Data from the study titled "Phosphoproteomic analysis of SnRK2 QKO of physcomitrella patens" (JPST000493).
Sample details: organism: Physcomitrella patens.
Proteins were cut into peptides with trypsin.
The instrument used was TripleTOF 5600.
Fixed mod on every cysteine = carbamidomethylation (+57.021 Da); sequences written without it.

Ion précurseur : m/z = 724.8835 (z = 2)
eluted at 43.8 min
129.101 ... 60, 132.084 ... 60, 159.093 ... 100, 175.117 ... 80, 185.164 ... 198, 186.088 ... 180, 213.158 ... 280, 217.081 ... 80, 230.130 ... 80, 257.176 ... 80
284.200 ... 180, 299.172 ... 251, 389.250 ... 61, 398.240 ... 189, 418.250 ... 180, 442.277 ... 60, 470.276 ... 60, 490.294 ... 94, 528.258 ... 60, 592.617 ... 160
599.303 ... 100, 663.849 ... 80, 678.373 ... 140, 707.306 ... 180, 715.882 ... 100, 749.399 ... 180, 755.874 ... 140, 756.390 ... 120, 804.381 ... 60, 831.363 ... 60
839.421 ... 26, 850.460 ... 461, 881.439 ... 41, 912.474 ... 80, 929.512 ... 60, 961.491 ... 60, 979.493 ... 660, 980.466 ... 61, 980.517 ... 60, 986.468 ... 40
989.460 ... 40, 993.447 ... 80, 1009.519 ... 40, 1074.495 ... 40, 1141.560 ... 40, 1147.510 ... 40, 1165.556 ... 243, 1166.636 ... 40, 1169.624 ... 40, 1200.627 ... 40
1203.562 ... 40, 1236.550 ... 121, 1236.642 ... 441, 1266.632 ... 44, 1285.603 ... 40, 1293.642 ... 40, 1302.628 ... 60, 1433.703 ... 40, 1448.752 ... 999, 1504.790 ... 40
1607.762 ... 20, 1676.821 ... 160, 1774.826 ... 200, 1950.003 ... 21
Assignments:
ion	m/z
y1-H2O	129.101
W immonium	159.093
a2	185.164
b2	213.158
b3	284.200
b4	470.276
y4	490.294
y6	678.373
precursor-H2O^2	715.882
y7	749.399
y8	850.460
y9-H2O	961.491
y9	979.493
y10	1165.556
ID: VLAWETASTTEIK, very high
Modifications: none
Molecular formula: C65H105N15O22
Precursor error: -2.4 ppm
Residues whose order the peaks leave open: V1-L2, S8-T9, T10-K13